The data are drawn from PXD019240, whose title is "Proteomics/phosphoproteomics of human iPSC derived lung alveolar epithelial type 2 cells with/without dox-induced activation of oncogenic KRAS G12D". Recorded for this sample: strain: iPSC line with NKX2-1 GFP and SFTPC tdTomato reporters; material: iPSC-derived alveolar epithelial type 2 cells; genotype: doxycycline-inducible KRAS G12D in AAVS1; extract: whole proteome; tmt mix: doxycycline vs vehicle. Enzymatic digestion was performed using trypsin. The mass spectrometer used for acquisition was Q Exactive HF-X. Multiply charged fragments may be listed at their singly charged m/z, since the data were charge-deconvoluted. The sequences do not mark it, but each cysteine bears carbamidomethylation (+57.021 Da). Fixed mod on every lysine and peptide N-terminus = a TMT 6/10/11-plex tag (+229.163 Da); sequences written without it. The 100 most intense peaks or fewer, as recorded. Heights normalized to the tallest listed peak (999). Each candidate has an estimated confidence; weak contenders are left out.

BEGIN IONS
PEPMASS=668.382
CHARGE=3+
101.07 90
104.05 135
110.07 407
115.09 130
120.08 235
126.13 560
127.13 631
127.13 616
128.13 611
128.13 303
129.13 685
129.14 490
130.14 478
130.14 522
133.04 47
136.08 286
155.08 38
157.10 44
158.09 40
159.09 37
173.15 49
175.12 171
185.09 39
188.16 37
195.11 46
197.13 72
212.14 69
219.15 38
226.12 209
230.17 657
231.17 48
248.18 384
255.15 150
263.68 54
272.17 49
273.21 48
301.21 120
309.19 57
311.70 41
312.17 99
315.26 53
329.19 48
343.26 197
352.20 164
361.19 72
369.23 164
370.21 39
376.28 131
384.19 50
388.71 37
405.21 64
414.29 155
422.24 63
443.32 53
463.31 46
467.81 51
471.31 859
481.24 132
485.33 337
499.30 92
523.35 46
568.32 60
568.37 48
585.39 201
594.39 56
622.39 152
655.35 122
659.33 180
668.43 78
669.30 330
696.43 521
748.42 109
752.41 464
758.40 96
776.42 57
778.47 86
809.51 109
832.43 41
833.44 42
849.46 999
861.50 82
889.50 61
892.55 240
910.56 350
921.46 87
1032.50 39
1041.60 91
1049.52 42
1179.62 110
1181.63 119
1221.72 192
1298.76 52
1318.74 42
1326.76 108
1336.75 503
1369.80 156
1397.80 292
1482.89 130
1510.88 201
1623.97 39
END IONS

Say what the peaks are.
175.12 [y1 +R], 272.17 [y2 +P], 369.23 [y3 +P], 568.32 [y5 +AQ], 655.35 [y6 +S], 752.41 [y7 +P], 849.46 [y8 +P], 343.26 [b1 +L], 471.31 [b2 +Q], 568.37 [b3 +P], 696.43 [b4 +Q], 809.51 [b5 +I], 910.56 [b6 +T], 1041.60 [b7 +M], 158.09 [y1-NH3], 255.15 [y2-NH3], 352.20 [y3-NH3], 832.43 [y8-NH3], 758.40 [y14-NH3²⁺], 892.55 [b6-H2O], 315.26 [a1], 443.32 [a2], 668.43 [a4], 384.19 [int(PSAQ)], 481.24 [int(PPSAQ)], 101.07 [imm. Q], 104.05 [imm. M], 230.17 [intact tag], 126.13 [reporter ion], 127.13 [reporter ion], 127.13 [reporter ion], 128.13 [reporter ion], 128.13 [reporter ion], 129.13 [reporter ion], 129.14 [reporter ion], 130.14 [reporter ion], 130.14 [reporter ion], 231.17 [intact tag+i], 833.44 [y8-NH3+i]

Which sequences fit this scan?
LQPQITMIPPSAQPPR
Confidence: 0.99

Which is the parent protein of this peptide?
Eukaryotic translation initiation factor 4 gamma 2 (EIF4G2, P78344), residues 490 to 505.